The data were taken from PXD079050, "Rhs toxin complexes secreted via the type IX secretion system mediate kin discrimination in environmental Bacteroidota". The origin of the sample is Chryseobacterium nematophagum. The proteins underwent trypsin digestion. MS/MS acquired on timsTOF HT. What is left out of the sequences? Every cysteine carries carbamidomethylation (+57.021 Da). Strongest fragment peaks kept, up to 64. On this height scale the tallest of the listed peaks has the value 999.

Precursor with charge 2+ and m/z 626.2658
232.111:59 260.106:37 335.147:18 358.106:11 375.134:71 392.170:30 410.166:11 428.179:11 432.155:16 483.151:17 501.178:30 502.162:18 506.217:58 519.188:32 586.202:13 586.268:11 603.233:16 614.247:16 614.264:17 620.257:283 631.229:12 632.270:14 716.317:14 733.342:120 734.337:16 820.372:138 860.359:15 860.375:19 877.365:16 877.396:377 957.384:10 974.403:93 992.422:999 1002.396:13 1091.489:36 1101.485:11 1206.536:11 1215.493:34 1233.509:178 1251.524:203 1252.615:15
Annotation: 335.147 = y2+ +CR; 392.170 = y3+ +G; 506.217 = y4+ +N; 620.257 = y5+ +N; 733.342 = y6+ +I; 820.372 = y7+ +S; 877.396 = y8+ +G; 992.422 = y9+ +D; 1091.489 = y10+ +V; 260.106 = b2+ +CV; 375.134 = b3+ +D; 432.155 = b4+ +G; 519.188 = b5+ +S; 632.270 = b6+ +I; 860.359 = b8+ +NN; 603.233 = y5-NH3+; 716.317 = y6-NH3+; 860.375 = y8-NH3+; 974.403 = y9-H2O+; 501.178 = b5-H2O+; 614.264 = b6-H2O+; 232.111 = a2+; 1251.524 = precursor+
Likeliest peptide: CVDGSINNGCR
Probability: 99%
Theoretical neutral mass: 1250.5132 Da; Share of listed intensity explained: 86%; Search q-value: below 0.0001